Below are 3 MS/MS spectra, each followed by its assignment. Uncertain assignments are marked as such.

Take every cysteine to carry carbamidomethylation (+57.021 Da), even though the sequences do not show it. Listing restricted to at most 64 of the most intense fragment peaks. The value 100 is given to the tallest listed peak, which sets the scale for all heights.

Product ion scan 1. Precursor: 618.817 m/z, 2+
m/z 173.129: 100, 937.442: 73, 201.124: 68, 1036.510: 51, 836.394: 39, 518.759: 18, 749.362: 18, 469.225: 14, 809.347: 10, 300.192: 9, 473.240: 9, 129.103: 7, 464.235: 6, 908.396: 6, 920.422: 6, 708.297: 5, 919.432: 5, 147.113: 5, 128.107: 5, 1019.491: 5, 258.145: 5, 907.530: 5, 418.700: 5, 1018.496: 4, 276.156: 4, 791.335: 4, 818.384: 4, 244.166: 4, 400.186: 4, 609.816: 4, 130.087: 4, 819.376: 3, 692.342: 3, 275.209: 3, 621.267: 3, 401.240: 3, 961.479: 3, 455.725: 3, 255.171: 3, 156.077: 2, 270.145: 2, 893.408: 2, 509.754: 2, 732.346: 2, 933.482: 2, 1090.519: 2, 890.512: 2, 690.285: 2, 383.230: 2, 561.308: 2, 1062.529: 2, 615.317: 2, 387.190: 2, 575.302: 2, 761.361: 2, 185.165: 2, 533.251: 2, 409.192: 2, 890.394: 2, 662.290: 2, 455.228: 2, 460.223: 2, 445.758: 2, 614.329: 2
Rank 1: SIVTSGMREEK
Confidence: high, 99%
Explained intensity: 82%
Taxon: Homo sapiens
Order taken from the database: M7-E9
Fragment matches:
147.113: y_1
276.156: y_2
692.342: y_5
749.362: y_6
836.394: y_7
418.700: y_7(2+)
937.442: y_8
469.225: y_8(2+)
1036.510: y_9
518.759: y_9(2+)
575.302: y_10(2+)
201.124: b_2
300.192: b_3
401.240: b_4
961.479: b_9
1090.519: b_10
129.103: y_1-H2O
130.087: y_1-NH3
258.145: y_2-H2O
387.190: y_3-H2O
818.384: y_7-H2O
819.376: y_7-NH3
919.432: y_8-H2O
920.422: y_8-NH3
460.223: y_8-H2O(2+)
1018.496: y_9-H2O
1019.491: y_9-NH3
509.754: y_9-H2O(2+)
383.230: b_4-H2O
173.129: a_2
933.482: a_9
1062.529: a_10
609.816: precursor-H2O(2+)

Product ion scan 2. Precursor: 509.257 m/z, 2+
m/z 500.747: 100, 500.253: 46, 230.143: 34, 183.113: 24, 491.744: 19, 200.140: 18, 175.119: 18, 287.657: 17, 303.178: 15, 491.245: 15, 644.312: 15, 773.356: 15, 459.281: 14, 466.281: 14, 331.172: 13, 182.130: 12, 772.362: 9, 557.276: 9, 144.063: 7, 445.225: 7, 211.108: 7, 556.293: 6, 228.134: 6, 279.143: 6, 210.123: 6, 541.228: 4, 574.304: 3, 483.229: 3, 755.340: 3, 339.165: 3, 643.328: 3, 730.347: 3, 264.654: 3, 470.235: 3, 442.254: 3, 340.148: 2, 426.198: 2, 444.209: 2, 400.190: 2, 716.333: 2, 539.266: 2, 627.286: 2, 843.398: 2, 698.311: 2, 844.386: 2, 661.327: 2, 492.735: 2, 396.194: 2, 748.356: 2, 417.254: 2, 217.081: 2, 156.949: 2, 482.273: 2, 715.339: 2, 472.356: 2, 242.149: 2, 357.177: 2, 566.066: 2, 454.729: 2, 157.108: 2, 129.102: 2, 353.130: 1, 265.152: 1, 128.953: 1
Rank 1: QVESN[Deamidated]RQR
Confidence: high, 99%
Explained intensity: 68%
Taxon: Homo sapiens
Order taken from the database: none
Fragment matches:
175.119: y_1
303.178: y_2
459.281: y_3
574.304: y_4
287.657: y_4(2+)
661.327: y_5
331.172: y_5(2+)
445.225: y_7(2+)
228.134: b_2
357.177: b_3
444.209: b_4
715.339: b_6
843.398: b_7
157.108: y_1-H2O
442.254: y_3-NH3
556.293: y_4-H2O
557.276: y_4-NH3
279.143: y_4-NH3(2+)
643.328: y_5-H2O
644.312: y_5-NH3
772.362: y_6-H2O
773.356: y_6-NH3
210.123: b_2-H2O
211.108: b_2-NH3
339.165: b_3-H2O
340.148: b_3-NH3
426.198: b_4-H2O
541.228: b_5-H2O
698.311: b_6-NH3
200.140: a_2
500.253: precursor-H2O(2+)
500.747: precursor-NH3(2+)
217.081: internal-ES

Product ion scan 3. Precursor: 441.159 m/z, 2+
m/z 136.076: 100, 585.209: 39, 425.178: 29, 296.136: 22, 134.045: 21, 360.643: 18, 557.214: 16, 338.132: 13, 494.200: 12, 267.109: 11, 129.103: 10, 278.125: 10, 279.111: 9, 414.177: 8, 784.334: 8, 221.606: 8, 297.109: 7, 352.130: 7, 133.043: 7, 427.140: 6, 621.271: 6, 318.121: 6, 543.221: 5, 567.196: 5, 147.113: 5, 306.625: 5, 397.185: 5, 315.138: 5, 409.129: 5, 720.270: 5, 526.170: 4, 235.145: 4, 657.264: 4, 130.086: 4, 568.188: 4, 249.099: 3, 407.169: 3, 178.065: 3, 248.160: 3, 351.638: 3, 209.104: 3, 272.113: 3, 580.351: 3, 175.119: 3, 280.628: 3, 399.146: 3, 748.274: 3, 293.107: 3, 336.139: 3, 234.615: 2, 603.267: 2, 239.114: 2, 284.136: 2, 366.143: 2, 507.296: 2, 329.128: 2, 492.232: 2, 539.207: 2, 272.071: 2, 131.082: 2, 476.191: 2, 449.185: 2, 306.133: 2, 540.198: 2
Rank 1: SAHECYD
Confidence: medium, 80%
Fragment matches:
134.045: y_1
297.109: y_2
296.136: b_3
425.178: b_4
585.209: b_5
293.107: b_5(2+)
748.274: b_6
278.125: b_3-H2O
407.169: b_4-H2O
567.196: b_5-H2O
131.082: a_2
397.185: a_4
557.214: a_5
209.104: internal-AH
239.114: internal-HE-CO
249.099: internal-HE-H2O
267.109: internal-HE
409.129: internal-HEC-H2O
427.140: internal-HEC
133.043: immonium C(cam)
136.076: immonium Y

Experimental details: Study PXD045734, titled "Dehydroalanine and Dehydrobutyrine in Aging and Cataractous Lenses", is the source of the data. The origin of the sample is Homo sapiens. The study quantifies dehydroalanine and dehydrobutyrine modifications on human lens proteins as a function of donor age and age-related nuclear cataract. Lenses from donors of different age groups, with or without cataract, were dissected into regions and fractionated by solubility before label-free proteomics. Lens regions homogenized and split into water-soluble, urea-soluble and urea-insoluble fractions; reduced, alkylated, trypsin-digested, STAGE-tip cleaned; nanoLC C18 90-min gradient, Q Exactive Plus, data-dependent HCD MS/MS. The sample: material: lens fiber cells; extract: urea-soluble fraction. Digestion enzyme: trypsin. Ions fragmented via HCD.